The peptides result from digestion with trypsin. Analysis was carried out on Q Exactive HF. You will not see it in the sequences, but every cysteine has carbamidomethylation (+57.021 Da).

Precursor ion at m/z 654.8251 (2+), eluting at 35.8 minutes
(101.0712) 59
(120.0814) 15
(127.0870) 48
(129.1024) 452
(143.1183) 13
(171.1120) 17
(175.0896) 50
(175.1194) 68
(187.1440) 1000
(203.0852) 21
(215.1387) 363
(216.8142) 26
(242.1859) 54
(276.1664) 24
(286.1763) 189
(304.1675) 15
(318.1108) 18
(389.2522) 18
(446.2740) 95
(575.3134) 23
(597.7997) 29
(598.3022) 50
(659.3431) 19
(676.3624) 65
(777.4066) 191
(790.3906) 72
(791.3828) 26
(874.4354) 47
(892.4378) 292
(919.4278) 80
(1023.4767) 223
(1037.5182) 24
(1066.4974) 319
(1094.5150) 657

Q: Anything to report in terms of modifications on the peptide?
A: No.

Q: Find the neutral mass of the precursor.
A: 1307.636 Da = 2 × (m/z − 1.00728).

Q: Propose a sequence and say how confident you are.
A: TIAMDTTEGLTR - 99%

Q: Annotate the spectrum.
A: [(175.1194, "y1"), (276.1664, "y2"), (389.2522, "y3"), (446.2740, "y4"), (575.3134, "y5"), (676.3624, "y6"), (777.4066, "y7"), (892.4378, "y8"), (1023.4767, "y9"), (1094.5150, "y10"), (215.1387, "b2"), (286.1763, "b3"), (187.1440, "a2"), (143.1183, "int(GL-CO)"), (171.1120, "int(GL)"), (175.0896, "int(AM-CO)"), (203.0852, "int(AM)"), (318.1108, "int(AMD)")]

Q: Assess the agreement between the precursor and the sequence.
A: m/z calculated: 654.8268. Resulting error: -2.6 ppm.